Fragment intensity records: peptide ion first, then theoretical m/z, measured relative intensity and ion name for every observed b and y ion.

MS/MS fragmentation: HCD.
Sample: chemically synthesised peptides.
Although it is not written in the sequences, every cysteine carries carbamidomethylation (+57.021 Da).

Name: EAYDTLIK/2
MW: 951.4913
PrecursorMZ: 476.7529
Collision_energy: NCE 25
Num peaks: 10
147.11 65 y1
201.09 14 b2
260.20 35 y2
373.28 21 y3
376.71 75 y6(2+)
412.23 5 y7(2+)
474.33 55 y4
589.36 100 y5
752.42 60 y6
823.46 6 y7

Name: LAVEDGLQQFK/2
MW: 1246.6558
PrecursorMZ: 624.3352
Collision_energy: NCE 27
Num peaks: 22
147.11 9 y1
185.13 96 b2
284.20 28 b3
294.18 15 y2
413.24 9 b4
422.24 14 y3
482.74 4 y8(2+)
528.27 6 b5
532.27 40 y9(2+)
550.30 18 y4
567.79 4 y10(2+)
585.29 3 b6
663.38 7 y5
698.37 3 b7
720.40 40 y6
826.43 2 b8
835.43 86 y7
954.49 2 b9
964.47 100 y8
1063.54 67 y9
1101.56 2 b10
1134.58 21 y10

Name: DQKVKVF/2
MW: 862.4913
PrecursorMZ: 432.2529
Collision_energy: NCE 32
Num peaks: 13
166.09 100 y1
244.09 33 b2
265.15 21 y2
310.71 6 y5(2+)
349.71 13 b6(2+)
372.19 13 b3
374.74 6 y6(2+)
393.25 34 y3
471.26 46 b4
492.32 24 y4
599.35 11 b5
620.41 42 y5
698.42 16 b6

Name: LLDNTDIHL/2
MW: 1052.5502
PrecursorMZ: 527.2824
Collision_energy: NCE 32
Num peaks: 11
132.10 7 y1
227.18 26 b2
269.16 91 y2
342.20 7 b3
382.24 25 y3
497.27 9 y4
598.32 9 y5
712.36 21 y6
827.39 100 y7
922.46 4 b8
940.47 24 y8

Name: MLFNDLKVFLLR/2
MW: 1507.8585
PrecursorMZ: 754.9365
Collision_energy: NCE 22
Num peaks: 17
175.12 19 y1
245.13 24 b2
392.20 9 b3
401.29 9 y3
548.36 22 y4
559.34 15 y9(2+)
621.27 15 b5
632.87 100 y10(2+)
647.42 24 y5
689.42 21 y11(2+)
734.35 14 b6
775.52 25 y6
888.60 23 y7
961.52 18 b8
1003.63 16 y8
1117.67 20 y9
1334.75 10 b11

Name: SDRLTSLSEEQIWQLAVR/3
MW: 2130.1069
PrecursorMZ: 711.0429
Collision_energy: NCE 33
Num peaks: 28
175.12 21 y1
274.19 12 y2
345.22 19 y3
359.17 4 b3
386.73 2 y6(2+)
430.73 2 b8(2+)
458.31 26 y4
472.25 5 b4
495.25 3 b9(2+)
559.77 6 b10(2+)
573.30 7 b5
586.37 37 y5
623.80 3 b11(2+)
660.33 9 b6
680.34 3 b12(2+)
772.45 100 y6
830.44 1 y14(2+)
837.41 2 b14(2+)
860.45 16 b8
885.53 29 y7
989.49 25 b9
1013.59 13 y8
1118.53 17 b10
1142.63 5 y9
1246.59 25 b11
1271.67 1 y10
1359.68 11 b12
1545.75 2 b13

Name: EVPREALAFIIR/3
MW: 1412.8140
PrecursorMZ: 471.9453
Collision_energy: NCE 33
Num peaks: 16
175.12 13 y1
229.12 3 b2
274.68 3 y4(2+)
288.20 14 y2
401.29 23 y3
544.83 2 y9(2+)
548.36 35 y4
593.36 100 y10(2+)
619.39 33 y5
642.89 2 y11(2+)
682.35 6 b6
732.48 5 y6
795.44 4 b7
803.51 2 y7
866.47 3 b8
932.56 3 y8

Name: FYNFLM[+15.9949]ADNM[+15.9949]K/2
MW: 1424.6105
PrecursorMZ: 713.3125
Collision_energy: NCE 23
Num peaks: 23
147.11 7 y1
294.15 9 y2
311.14 58 b2
408.19 22 y3
425.18 69 b3
427.69 3 y7(2+)
501.23 4 y8(2+)
523.22 26 y4
558.25 64 y9(2+)
572.25 31 b4
594.26 53 y5
639.78 28 y10(2+)
685.33 21 b5
741.29 88 y6
832.37 13 b6
854.37 91 y7
903.41 7 b7
1001.44 59 y8
1018.43 9 b8
1115.49 100 y9
1132.48 3 b9
1278.55 4 y10
1279.51 5 b10

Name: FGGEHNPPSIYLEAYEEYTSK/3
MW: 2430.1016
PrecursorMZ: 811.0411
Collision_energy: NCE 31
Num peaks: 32
147.11 10 y1
205.10 2 b2
234.14 25 y2
335.19 42 y3
370.16 4 b7(2+)
418.69 3 b8(2+)
460.21 4 y7(2+)
462.20 13 b9(2+)
498.26 46 y4
518.75 20 b10(2+)
528.22 10 b5
600.28 28 b11(2+)
627.30 42 y5
642.26 74 b6
656.82 12 b12(2+)
721.34 12 b13(2+)
739.32 15 b7
756.34 57 y6
756.86 5 b14(2+)
836.37 2 b8
895.43 7 y15(2+)
919.40 100 y7
923.40 32 b9
990.44 100 y8
1036.48 88 b10
1119.48 92 y9
1199.55 67 b11
1232.57 33 y10
1312.63 10 b12
1395.63 11 y11
1441.67 4 b13
1512.71 3 b14

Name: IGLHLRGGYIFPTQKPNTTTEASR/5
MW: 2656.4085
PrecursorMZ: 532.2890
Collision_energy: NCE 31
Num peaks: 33
171.11 10 b2
175.12 11 y1
262.15 12 y2
282.14 8 y5(2+)
333.19 45 y3
345.72 2 b6(2+)
402.75 5 b8(2+)
421.26 4 b4
462.23 50 y4
475.94 4 b13(3+)
477.58 10 y13(3+)
484.28 100 b9(2+)
488.74 3 y9(2+)
540.82 78 b10(2+)
552.79 8 y10(2+)
563.28 95 y5
614.35 41 b11(2+)
616.82 4 y11(2+)
662.88 2 b12(2+)
664.33 14 y6
667.34 9 y12(2+)
713.40 3 b13(2+)
715.87 38 y13(2+)
765.37 3 y7
777.43 3 b14(2+)
799.43 2 b22(3+)
804.48 3 b8
879.42 3 y8
967.55 42 b9
976.47 48 y9
1080.63 14 b10
1104.56 4 y10
1227.70 10 b11

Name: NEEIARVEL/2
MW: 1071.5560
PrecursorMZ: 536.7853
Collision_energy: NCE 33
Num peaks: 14
132.10 13 y1
244.09 41 b2
261.14 2 y2
350.72 2 y6(2+)
357.18 2 b6(2+)
373.14 26 b3
486.22 1 b4
516.31 15 y4
587.35 77 y5
700.44 78 y6
713.36 7 b6
829.48 100 y7
941.47 6 b8
958.52 7 y8